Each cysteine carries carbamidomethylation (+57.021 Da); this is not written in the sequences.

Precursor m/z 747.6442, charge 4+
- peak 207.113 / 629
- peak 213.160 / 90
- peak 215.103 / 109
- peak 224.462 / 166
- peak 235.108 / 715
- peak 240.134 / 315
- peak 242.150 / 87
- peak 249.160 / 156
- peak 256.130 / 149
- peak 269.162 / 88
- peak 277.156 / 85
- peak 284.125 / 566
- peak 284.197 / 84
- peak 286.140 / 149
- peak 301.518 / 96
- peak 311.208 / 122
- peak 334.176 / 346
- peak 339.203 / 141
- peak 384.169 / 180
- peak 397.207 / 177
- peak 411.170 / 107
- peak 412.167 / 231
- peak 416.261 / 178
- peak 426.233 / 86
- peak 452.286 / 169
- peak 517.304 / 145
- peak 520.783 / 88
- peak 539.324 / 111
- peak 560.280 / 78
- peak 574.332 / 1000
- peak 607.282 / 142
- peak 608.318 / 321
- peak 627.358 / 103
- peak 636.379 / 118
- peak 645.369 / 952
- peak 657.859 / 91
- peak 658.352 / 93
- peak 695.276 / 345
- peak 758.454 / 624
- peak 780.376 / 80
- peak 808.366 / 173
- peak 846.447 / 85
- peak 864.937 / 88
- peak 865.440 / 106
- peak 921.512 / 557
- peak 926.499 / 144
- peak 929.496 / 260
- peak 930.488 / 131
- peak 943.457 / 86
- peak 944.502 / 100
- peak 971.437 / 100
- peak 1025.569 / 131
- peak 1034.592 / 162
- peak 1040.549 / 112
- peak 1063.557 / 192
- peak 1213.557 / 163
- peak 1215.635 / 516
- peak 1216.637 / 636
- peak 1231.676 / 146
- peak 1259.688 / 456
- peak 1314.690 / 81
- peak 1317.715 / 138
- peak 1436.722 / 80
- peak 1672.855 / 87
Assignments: 574.332 y6 | 645.369 y7 | 235.108 b2 | 207.113 a2 | 758.454 y8 | 284.125 int. PGE | 921.512 y9 | 1259.688 b11 | 334.176 b3 | 412.167 int. PPGC | 1063.557 b9 | 416.261 y4 | 397.207 int. PGEL | 1034.592 y10 | 249.160 int. LY-CO | 517.304 y5 | 1317.715 y13 | 865.440 y17(2+) 13C | 627.358 y7-H2O | 213.160 int. VL | 864.937 y17(2+) | 242.150 int. IAG | 277.156 int. LY
First choice: AYVLDTMLRPVPPGCPGELYIAGTGLAR
Conf.: 90%
Other contenders: none
Mods: only the fixed ones
Elemental formula: C134H215N35O38S2
Theoretical neutral mass: 2986.5409 Da
Mass error: +2.3 ppm
Intensity explained: 55%
Backbone bonds with an ion: 12 of 27
Protein match: Amino acid adenylation domain-containing protein (OGH68_30815, A0ABY6IFC3)
Protein positions: 2976-3003
Protein's organism: Streptomyces peucetius

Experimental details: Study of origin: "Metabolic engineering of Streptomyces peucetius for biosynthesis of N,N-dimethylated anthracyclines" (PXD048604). Sample organism: Streptomyces peucetius subsp. caesius. The proteins underwent trypsin digestion. Data were collected with HCD fragmentation on Q Exactive HF.